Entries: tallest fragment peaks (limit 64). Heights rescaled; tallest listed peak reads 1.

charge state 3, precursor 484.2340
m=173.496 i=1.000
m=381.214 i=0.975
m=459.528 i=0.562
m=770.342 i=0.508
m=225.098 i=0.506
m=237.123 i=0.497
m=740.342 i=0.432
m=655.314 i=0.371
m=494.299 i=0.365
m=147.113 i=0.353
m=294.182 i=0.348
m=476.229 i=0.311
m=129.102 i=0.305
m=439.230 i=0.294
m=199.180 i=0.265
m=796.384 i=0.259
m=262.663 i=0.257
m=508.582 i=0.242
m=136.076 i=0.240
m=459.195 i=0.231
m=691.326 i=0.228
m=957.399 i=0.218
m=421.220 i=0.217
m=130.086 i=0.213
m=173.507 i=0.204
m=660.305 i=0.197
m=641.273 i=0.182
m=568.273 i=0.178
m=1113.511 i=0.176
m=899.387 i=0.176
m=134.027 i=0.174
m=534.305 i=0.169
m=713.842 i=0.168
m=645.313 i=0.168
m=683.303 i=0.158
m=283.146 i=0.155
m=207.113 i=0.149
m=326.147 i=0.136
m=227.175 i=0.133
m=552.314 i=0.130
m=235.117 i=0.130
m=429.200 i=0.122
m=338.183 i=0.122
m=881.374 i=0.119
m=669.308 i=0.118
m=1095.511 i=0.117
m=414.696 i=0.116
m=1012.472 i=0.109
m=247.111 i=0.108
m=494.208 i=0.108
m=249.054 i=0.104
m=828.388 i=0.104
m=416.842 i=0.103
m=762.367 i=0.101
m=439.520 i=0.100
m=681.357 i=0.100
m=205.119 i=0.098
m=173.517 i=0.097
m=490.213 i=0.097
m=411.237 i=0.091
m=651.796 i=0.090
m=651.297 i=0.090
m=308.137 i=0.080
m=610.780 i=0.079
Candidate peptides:
  ISHTLEDC[+58.0055]ISFK | 99%
PTMs: carboxymethylation on C8; Calculated mass: 1449.6810 Da; Explained intensity: 44%; Bonds covered: 10 of 11; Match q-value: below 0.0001; Order taken from the database: S2-H3
What each peak is: 381.21: y3, 770.34: y6, 655.31: y5, 494.30: y4, 147.11: y1, 294.18: y2, 129.10: y1-H2O, 439.23: b4, 796.38: b7, 957.40: b8, 421.22: b4-H2O, 130.09: y1-NH3, 660.31: y11-H2O^2, 1113.51: y9, 899.39: y7, 534.31: b5-H2O, 326.15: int. SHT, 552.31: b5, 338.18: b3, 881.37: y7-H2O, 669.31: y11^2, 1095.51: y9-H2O, 1012.47: y8, 681.36: b6, 411.24: a4, 308.14: int. SHT-H2O

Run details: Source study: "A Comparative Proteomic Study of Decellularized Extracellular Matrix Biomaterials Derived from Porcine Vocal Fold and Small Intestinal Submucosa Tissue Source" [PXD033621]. Organism of origin: Sus scrofa. Recorded for this sample: material: vocal fold; treatment: native (not decellularized). The proteins had been digested by trypsin. The mass spectrometer was Orbitrap Fusion.